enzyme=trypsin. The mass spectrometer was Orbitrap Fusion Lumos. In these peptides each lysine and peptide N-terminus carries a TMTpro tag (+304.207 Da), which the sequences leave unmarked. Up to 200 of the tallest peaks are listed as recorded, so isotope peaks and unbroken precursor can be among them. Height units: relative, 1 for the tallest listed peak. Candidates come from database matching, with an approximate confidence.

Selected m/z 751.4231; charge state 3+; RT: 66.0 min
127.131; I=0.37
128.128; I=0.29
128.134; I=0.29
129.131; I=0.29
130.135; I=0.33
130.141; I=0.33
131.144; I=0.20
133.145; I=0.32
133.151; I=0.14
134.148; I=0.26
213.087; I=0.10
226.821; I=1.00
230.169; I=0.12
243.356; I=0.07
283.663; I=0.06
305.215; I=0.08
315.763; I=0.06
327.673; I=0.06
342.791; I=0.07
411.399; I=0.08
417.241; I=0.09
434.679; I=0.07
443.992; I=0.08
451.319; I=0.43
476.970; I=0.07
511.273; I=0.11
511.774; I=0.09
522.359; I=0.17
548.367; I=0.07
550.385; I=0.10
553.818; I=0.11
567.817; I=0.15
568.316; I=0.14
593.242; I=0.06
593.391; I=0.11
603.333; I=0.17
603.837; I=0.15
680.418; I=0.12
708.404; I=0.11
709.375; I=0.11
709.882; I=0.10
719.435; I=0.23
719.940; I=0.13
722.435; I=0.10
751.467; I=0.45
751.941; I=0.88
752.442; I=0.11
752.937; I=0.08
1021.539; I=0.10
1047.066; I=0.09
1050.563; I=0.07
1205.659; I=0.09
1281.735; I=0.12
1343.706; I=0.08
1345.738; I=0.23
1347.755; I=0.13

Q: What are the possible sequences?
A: RGSVEMGIAPDLEAAK (very high)

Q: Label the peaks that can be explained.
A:
* 451.319 = y1
* 127.131 = reporter
* 130.135 = reporter
* 130.141 = reporter
* 133.145 = reporter
* 129.131 = reporter
* 128.128 = reporter
* 128.134 = reporter
* 134.148 = reporter
* 131.144 = reporter
* 603.333 = b9^2
* 522.359 = y2
* 567.817 = b8^2
* 603.837 = b9^2 iso1
* 568.316 = b8^2 iso1
* 133.151 = reporter
* 593.391 = y3
* 709.375 = b11^2
* 511.273 = b7^2
* 709.882 = b11^2 iso1
* 722.435 = y4
* 1021.539 = b7
* 1205.659 = b9
* 511.774 = b7^2 iso1
* 417.241 = b5^2
* 305.215 = intact tag

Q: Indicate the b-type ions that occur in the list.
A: b5, b7, b8, b9 and b11.